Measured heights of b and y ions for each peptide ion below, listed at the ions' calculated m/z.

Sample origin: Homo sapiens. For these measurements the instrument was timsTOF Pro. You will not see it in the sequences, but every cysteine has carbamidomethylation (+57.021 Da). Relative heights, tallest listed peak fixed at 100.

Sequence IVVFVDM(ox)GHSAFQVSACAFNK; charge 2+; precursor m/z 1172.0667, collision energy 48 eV
312.228 87 [b3]
479.261 39 [y4]
797.361 52 [y7]
1101.540 29 [b10]
1172.577 100 [b11]
1242.594 11 [y11]

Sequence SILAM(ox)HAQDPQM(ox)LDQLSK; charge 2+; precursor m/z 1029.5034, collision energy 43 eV
314.207 57 [b3]
347.229 60 [y3]
385.245 63 [b4]
475.287 70 [y4]
532.280 73 [b5]
590.314 63 [y5]
669.339 90 [b6]
703.398 76 [y6]
740.376 15 [b7]
850.434 36 [y7]
868.435 64 [b8]
983.461 70 [b9]
1075.545 100 [y9]
1190.572 49 [y10]
1318.631 36 [y11]
1355.608 69 [b12]
1389.668 15 [y12]
1526.727 66 [y13]

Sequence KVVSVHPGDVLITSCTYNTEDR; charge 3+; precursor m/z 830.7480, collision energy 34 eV
290.146 55 [y2]
325.703 51 [b6^2+]
327.239 18 [b3]
419.188 40 [y3]
449.699 48 [y7^2+]
460.253 27 [b9^2+]
509.788 79 [b10^2+]
513.340 60 [b5]
520.236 42 [y4]
529.714 67 [y8^2+]
566.330 100 [b11^2+]
573.230 75 [y9^2+]
622.872 99 [b12^2+]
623.754 86 [y10^2+]
634.279 88 [y5]
650.398 52 [b6]
673.396 73 [b13^2+]
680.296 40 [y11^2+]
716.912 39 [b14^2+]
736.838 55 [y12^2+]
796.927 32 [b15^2+]
797.342 42 [y6]
847.451 42 [b16^2+]
898.390 47 [y7]
920.923 79 [y16^2+]
928.982 23 [b17^2+]
986.004 58 [b18^2+]
989.452 29 [y17^2+]
1036.528 41 [b19^2+]
1038.986 34 [y18^2+]
1058.421 29 [y8]
1082.502 18 [y19^2+]
1101.049 31 [b20^2+]
1131.652 38 [b11]
1132.037 29 [y20^2+]
1145.453 45 [y9]
1158.562 27 [b21^2+]
1181.571 37 [y21^2+]
1244.736 42 [b12]
1246.500 64 [y10]
1359.584 9 [y11]

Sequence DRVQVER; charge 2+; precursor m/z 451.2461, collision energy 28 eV
272.135 23 [b2]
304.162 16 [y2]
371.204 27 [b3]
403.230 40 [y3]
499.262 63 [b4]
531.289 61 [y4]
598.331 36 [b5]
630.357 100 [y5]
727.373 45 [b6]

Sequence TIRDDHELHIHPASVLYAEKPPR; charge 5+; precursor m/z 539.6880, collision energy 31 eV
249.163 56 [y4^2+]
272.172 60 [y2]
369.224 84 [y3]
369.680 53 [b6^2+]
371.240 27 [b3]
430.735 44 [y7^2+]
434.201 71 [b7^2+]
486.267 43 [b4]
487.277 43 [y8^2+]
490.743 52 [b8^2+]
497.319 47 [y4]
559.273 42 [b9^2+]
601.294 60 [b5]
615.815 44 [b10^2+]
615.846 54 [y11^2+]
626.362 38 [y5]
664.372 71 [y12^2+]
684.344 83 [b11^2+]
697.399 53 [y6]
732.871 58 [b12^2+]
738.353 68 [b6]
768.389 46 [b13^2+]
811.905 44 [b14^2+]
860.462 100 [y7]
861.440 56 [b15^2+]
867.396 57 [b7]
914.515 63 [y16^2+]
917.982 44 [b16^2+]
973.547 43 [y8]
980.480 41 [b8]
1117.538 53 [b9]
1367.682 44 [b11]

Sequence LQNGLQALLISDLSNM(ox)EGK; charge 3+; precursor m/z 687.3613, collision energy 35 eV
242.150 41 [b2]
333.177 15 [y3]
356.193 25 [b3]
413.214 38 [b4]
480.212 34 [y4]
498.719 60 [y9^2+]
526.298 35 [b5]
555.261 27 [y10^2+]
594.255 51 [y5]
654.357 53 [b6]
681.287 100 [y6]
725.394 45 [b7]
794.371 35 [y7]
838.478 41 [b8]
909.398 39 [y8]
951.562 24 [b9]
996.430 43 [y9]
1064.646 16 [b10]
1109.514 27 [y10]
1222.598 25 [y11]
1266.705 14 [b12]

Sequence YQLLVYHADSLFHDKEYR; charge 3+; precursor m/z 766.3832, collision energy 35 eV
292.129 61 [b2]
338.182 32 [y2]
405.213 44 [b3]
424.206 43 [y6^2+]
467.225 22 [y3]
518.297 100 [b4]
554.283 8 [y8^2+]
595.320 35 [y4]
597.799 26 [y9^2+]
617.366 20 [b5]
655.312 20 [y10^2+]
690.831 17 [y11^2+]
710.347 40 [y5]
725.872 29 [b12^2+]
759.360 35 [y12^2+]
780.429 12 [b6]
840.892 71 [y13^2+]
847.406 22 [y6]
851.915 31 [b14^2+]
890.426 38 [y14^2+]
946.968 42 [y15^2+]
994.474 12 [y7]
1003.510 83 [y16^2+]
1067.539 15 [y17^2+]
1107.558 11 [y8]
1190.584 12 [b10]
1194.590 14 [y9]
1303.668 7 [b11]
1309.617 10 [y10]
1380.654 8 [y11]

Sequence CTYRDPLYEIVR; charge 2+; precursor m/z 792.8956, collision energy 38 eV
262.086 24 [b2]
387.271 11 [y3]
516.314 100 [y4]
581.250 89 [b4]
679.377 58 [y5]
696.277 67 [b5]
792.461 11 [y6]
793.330 88 [b6]
889.514 23 [y7]
906.414 25 [b7]
1004.541 12 [y8]
1198.520 71 [b9]

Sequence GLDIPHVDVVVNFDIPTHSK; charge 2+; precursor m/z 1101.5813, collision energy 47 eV
286.140 88 [b3]
371.204 74 [y3]
399.224 76 [b4]
496.277 80 [b5]
569.304 100 [y5]
633.336 80 [b6]
682.388 98 [y6]
732.404 42 [b7]
797.415 31 [y7]
847.431 78 [b8]
946.499 25 [b9]
1045.568 49 [b10]
1058.526 51 [y9]
1355.732 42 [y12]
1520.774 11 [b14]

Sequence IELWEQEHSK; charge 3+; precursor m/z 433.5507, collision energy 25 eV
371.204 100 [y3]
472.217 42 [y7^2+]
500.246 27 [y4]
628.305 40 [y5]
757.348 35 [y6]
943.427 42 [y7]
1056.511 8 [y8]

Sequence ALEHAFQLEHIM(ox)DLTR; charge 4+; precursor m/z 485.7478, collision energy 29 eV
389.251 8 [y3]
451.230 40 [b4]
451.232 100 [y7^2+]
504.278 90 [y4]
515.753 56 [y8^2+]
522.267 18 [b5]
572.295 31 [y9^2+]
651.313 47 [y5]
669.336 30 [b6]
745.377 16 [y12^2+]
764.397 33 [y6]
797.394 15 [b7]
813.906 21 [y13^2+]
901.456 44 [y7]
910.478 8 [b8]
1030.499 20 [y8]
1143.583 21 [y9]
1271.641 44 [y10]

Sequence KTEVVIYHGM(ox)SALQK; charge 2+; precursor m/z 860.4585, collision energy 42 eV
230.150 70 [b2]
275.171 64 [y2]
359.193 80 [b3]
388.255 19 [y3]
458.261 77 [b4]
459.293 9 [y4]
546.325 33 [y5]
557.329 100 [b5]
670.413 46 [b6]
693.360 38 [y6]
750.381 64 [y7]
833.477 63 [b7]
887.440 30 [y8]
970.536 39 [b8]
1027.557 29 [b9]
1050.504 68 [y9]
1163.588 34 [y10]
1174.593 7 [b10]
1261.625 14 [b11]
1262.656 18 [y11]
1361.725 23 [y12]
1490.767 14 [y13]

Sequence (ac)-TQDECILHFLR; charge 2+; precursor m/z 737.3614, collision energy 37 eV
272.124 58 [b2]
288.203 40 [y2]
387.151 20 [b3]
435.271 80 [y3]
516.194 64 [b4]
572.330 98 [y4]
676.224 45 [b5]
685.414 100 [y5]
789.308 25 [b6]
798.498 65 [y6]
902.392 35 [b7]
958.529 26 [y7]
1039.451 36 [b8]
1087.572 20 [y8]
1186.520 49 [b9]
1202.599 53 [y9]
1330.657 22 [y10]